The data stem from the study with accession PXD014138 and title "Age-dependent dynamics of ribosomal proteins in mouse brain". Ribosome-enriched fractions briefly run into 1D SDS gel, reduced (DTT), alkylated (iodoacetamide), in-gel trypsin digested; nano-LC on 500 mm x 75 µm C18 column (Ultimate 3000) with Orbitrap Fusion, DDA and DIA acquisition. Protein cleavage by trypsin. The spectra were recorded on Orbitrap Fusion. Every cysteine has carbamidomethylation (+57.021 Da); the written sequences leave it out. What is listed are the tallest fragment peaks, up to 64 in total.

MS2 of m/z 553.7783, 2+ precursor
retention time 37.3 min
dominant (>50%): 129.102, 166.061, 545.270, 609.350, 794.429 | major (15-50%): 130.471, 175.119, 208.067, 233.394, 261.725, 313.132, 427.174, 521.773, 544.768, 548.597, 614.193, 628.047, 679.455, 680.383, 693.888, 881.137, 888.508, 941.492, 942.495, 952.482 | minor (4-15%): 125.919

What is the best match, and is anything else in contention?
[+27.9949]-HFNAPSHIR - 0.90

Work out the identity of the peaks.
166.06 is b1, 175.12 is y1, 313.13 is b2, 427.17 is b3, 544.77 is prec-H2O²⁺, 545.27 is prec-NH3²⁺, 609.35 is y5, 680.38 is y6, 794.43 is y7, 941.49 is y8, 942.50 is y8 iso1

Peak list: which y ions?
y1, y5, y6, y7 and y8.

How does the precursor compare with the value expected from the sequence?
Calculation gives m/z 553.7781, hence an error of +0.3 ppm.

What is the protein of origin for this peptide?
Large ribosomal subunit protein uL24 (Rpl26, P61255), residues 18 to 26 (other genes whose proteins hold it: 1).